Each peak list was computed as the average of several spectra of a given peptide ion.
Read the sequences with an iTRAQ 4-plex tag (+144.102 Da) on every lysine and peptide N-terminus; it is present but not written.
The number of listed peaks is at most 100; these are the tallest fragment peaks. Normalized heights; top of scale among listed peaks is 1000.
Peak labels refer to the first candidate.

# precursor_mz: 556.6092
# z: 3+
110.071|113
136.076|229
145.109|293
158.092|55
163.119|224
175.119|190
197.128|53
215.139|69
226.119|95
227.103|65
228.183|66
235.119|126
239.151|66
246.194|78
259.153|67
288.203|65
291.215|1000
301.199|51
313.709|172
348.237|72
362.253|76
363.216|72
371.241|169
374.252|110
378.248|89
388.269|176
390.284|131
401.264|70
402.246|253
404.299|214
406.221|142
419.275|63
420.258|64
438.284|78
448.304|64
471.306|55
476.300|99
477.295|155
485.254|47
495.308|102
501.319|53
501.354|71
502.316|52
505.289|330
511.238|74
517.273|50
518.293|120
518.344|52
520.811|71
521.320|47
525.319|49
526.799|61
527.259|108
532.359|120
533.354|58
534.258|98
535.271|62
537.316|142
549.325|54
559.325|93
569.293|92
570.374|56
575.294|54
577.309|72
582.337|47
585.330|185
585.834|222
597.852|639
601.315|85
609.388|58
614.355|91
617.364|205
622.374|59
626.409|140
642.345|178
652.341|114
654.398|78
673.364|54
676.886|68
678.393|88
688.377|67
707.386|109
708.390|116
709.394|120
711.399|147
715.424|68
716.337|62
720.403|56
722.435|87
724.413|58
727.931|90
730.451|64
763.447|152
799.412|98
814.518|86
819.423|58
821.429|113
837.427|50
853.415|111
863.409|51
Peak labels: 291.215 y1, 601.315 y3, 716.337 y4, 863.409 y5, 259.153 b1, 406.221 b2, 505.289 b3, 642.345 b4, 534.258 b7(2+), 374.252 y2-CH4SO, 537.316 y3-CH4SO, 652.341 y4-CH4SO, 799.412 y5-CH4SO, 477.295 a3, 614.355 a4, 535.271 precursor-CH4SO(3+), 110.071 immonium H, 136.076 immonium Y, 145.109 whole tag
Proposed peptide: NFVHYFDYM(ox)K 99%
Modifications: oxidation on M9
Formula: C74[13C]6H110N16[15N]2O19S
Cleavages seen: 8 of 9
Residues the ladder does not order: Y8-M9

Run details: The sample comes from Plasmodium falciparum. Which fragmentation method? HCD.